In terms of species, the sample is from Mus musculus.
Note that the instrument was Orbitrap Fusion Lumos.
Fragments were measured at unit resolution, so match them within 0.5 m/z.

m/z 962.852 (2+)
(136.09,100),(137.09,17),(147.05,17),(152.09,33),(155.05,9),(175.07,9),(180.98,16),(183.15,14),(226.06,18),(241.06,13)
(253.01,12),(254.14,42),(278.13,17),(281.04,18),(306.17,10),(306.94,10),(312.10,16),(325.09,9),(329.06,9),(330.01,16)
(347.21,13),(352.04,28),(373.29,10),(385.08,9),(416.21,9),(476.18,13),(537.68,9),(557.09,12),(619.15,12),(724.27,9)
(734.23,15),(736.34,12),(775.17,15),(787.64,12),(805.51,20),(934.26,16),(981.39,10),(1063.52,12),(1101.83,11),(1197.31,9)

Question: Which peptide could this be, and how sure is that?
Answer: S(+79.97)LAVS(+79.97)DEEEAEEEAEK
Confidence: confident

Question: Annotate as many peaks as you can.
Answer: y1 at 147.05 | y3 at 347.21 | y4 at 476.18 | y6 at 734.23 | y8 at 934.26 | y9 at 1063.52 | b2 at 281.04 | b3 at 352.04 | y3-H2O at 329.06 | b2-H3PO4 at 183.15 | b3-H3PO4 at 254.14 | a2 at 253.01

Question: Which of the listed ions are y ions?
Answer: y1, y3, y4, y6, y8 and y9.

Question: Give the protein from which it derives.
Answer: ATPase MORC2A (Morc2a, Q69ZX6), residues 737 to 752.